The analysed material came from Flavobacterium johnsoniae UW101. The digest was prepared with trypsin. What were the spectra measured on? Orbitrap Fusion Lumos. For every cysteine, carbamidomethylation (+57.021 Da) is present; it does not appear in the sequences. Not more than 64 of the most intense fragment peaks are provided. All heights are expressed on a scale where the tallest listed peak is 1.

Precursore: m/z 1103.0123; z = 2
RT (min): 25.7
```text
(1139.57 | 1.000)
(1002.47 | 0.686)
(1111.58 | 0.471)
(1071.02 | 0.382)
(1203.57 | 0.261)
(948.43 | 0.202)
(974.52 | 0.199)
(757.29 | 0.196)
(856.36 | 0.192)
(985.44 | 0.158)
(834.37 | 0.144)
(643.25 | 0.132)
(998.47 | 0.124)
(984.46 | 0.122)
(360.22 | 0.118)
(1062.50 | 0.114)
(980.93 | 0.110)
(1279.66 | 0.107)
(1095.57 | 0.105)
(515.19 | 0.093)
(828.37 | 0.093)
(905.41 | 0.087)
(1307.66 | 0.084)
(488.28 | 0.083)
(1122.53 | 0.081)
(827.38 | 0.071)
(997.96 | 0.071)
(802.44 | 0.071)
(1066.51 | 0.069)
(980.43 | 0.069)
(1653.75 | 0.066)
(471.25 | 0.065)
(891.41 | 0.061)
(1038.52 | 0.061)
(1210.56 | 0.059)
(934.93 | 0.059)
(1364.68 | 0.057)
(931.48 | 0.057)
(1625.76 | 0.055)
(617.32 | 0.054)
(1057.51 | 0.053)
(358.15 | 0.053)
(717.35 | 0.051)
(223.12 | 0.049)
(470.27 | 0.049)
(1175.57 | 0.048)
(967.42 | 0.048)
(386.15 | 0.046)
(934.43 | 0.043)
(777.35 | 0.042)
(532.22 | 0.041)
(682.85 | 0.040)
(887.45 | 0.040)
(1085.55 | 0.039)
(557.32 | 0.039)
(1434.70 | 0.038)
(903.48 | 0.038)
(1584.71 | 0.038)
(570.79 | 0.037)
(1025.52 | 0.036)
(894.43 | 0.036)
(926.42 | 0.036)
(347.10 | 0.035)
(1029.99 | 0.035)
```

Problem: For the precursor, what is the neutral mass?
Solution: Evaluating 2 × (m/z − 1.00728) gives 2204.010 Da.

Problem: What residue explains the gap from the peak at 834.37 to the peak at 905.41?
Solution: The gap comes to 71.04. The residue that fits is alanine (A), residue mass 71.04.

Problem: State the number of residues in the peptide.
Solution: 19 amino acid residues.

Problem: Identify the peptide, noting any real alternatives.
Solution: M[Oxidation]RGFICLTAHPAGCEQNVK
Estimated probability: 99%
Next best: none close

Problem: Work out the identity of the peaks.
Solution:
y3	360.22
y4	488.28
y5	617.32
y6	777.35
y7	834.37
y8	905.41
y9	1002.47
y11	1210.56
y14	1584.71
b7	894.43
b9	1066.51
b10	1203.57
b17 2+	980.43
y4-H2O	470.27
y4-NH3	471.25
y9-H2O	984.46
y9-NH3	985.44
b5-CH4SO	557.32
b6-CH4SO	717.35
b8-CH4SO	931.48
b10-CH4SO	1139.57
b12-CH4SO	1307.66
b13-CH4SO	1364.68
b15-CH4SO	1653.75
a9	1038.52
a10	1175.57
prec-CH4SO 2+	1071.02
internal GCE	347.10
internal PAGC	386.15
internal PAGCE	515.19
internal PAGCEQ	643.25
b17 2+ isotope	980.93

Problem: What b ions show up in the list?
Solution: b7, b9, b10 and b17.